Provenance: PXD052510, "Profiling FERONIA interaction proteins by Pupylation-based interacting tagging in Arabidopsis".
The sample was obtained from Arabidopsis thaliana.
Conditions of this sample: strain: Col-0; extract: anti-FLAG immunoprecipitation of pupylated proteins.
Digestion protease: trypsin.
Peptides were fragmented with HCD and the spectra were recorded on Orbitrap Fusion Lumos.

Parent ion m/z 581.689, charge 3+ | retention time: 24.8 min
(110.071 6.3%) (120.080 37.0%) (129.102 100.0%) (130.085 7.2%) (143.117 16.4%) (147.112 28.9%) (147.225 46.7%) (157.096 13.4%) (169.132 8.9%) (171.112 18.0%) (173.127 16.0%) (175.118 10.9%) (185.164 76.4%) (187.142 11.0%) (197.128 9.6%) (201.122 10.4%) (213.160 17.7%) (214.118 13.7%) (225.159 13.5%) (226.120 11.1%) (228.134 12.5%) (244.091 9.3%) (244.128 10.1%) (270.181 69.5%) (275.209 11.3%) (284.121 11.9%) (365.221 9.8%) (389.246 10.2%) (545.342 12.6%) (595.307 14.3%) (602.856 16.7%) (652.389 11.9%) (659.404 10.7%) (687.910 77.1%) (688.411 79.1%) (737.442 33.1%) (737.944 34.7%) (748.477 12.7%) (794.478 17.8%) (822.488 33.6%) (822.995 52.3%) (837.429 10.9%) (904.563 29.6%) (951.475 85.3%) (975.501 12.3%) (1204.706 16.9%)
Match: VGLVAVDK(cam)GVFVLNKK, moderate; or VGLVAVD(cam)KGVFVLNKK, very low
These differ only in where the modification sits.
Observed mass: 1742.045 Da
Identified fragments, taking the likeliest candidate: y1 = 147.112 | y2 = 275.209 | y3 = 389.246 | y6 = 748.477 | y8 = 904.563 | y9++ = 545.342 | y10 = 1204.706 | y10++ = 602.856 | y11++ = 652.389 | y12++ = 687.910 | y13++ = 737.442 | y15++ = 822.488 | b2 = 157.096 | b3 = 270.181 | y1-NH3 = 130.085 | a2 = 129.102 | GL-CO internal = 143.117 | GL internal = 171.112 | LV-CO internal = 185.164 | LV internal = 213.160 | LN internal = 228.134 | imm. F = 120.080 | y12++ isotope = 688.411 | y13++ isotope = 737.944 | y15++ isotope = 822.995